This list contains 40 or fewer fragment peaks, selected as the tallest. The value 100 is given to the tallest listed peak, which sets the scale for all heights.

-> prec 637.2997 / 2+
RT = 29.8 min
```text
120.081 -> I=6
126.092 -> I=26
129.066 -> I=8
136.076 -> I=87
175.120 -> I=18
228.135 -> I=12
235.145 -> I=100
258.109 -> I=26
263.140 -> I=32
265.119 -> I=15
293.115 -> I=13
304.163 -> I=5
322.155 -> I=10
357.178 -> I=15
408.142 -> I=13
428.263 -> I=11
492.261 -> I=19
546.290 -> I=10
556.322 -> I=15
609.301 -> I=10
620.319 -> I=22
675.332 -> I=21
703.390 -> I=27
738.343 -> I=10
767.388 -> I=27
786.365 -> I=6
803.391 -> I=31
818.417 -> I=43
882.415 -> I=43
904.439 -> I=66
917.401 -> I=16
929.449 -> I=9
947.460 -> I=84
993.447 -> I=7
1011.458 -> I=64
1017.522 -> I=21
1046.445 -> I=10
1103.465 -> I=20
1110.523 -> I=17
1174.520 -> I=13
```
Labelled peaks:
y1 175.120
y2 322.155
y3 492.261
y4 620.319
y5 767.388
y6 882.415
y7 1011.458
y8 1174.520
b2 263.140
y3-CH4SO 428.263
y4-CH4SO 556.322
y5-CH4SO 703.390
y6-CH4SO 818.417
y7-CH4SO 947.460
y7-H2O 993.447
y8-CH4SO 1110.523
a2 235.145
YE-CO internal 265.119
YE internal 293.115
YED internal 408.142
imm F 120.081
imm K(ac)-NH3 126.092
imm Y 136.076
Match: VYEDFQK[+42.0106]M[+15.9949]R, confident, 99%
Modifications: acetylation on K7 and oxidation on M8
Formula: C56H84N14O18S
Mass error: +3.1 ppm
Bonds covered: 8 of 8
Taxon: Saccharomyces cerevisiae
Observed mass: 1272.585 Da

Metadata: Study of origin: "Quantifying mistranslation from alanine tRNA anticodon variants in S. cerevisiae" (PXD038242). This one is from Saccharomyces cerevisiae. Experimental condition: material: cells; medium: medium lacking leucine and uracil. Digestion protease: trypsin. Note that the data were acquired on Orbitrap Eclipse with HCD fragmentation.